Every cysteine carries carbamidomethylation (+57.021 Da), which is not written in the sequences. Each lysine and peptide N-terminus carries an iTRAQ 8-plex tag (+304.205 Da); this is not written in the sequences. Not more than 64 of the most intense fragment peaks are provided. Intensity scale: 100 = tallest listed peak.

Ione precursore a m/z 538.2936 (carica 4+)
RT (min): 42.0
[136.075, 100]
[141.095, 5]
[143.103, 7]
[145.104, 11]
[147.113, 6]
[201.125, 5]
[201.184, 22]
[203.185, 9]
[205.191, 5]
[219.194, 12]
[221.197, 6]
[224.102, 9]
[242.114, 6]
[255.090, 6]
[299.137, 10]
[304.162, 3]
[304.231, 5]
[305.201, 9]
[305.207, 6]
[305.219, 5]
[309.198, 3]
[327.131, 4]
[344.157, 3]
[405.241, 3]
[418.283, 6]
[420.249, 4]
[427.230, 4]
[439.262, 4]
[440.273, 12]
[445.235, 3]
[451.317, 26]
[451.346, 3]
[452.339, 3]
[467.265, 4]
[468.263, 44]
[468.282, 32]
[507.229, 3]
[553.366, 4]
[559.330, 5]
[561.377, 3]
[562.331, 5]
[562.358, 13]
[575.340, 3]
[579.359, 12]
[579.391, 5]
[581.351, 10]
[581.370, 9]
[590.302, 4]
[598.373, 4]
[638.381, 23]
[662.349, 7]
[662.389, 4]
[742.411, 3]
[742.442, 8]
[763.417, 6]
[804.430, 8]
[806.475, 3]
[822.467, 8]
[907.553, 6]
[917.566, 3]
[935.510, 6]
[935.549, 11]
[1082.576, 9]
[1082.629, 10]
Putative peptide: YLGPSLFYYYQK
Probability: 0.99
Other candidates: -
Formula: C92[13C]14H152N20[15N]2O25; Error: -11.9 ppm; Cleavages seen: 8 of 11; Observed mass: 2149.145 Da; Stretches of unproven order: P4-S5, Y10-Q11
Identified fragments: 451.317 (y1); 742.442 (y3); 468.282 (b1); 581.351 (b2); 638.381 (b3); 822.467 (b5); 935.549 (b6); 1082.629 (b7); 562.358 (y2-NH3); 553.366 (a2); 907.553 (a6); 201.125 (internal SL); 224.102 (internal GPS-H2O); 242.114 (internal GPS); 299.137 (internal YY-CO); 327.131 (internal YY); 136.075 (immonium Y)

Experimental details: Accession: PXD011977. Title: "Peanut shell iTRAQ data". Sample organism: Arachis hypogaea. Protein digestion was performed with trypsin. MS used: TripleTOF 5600.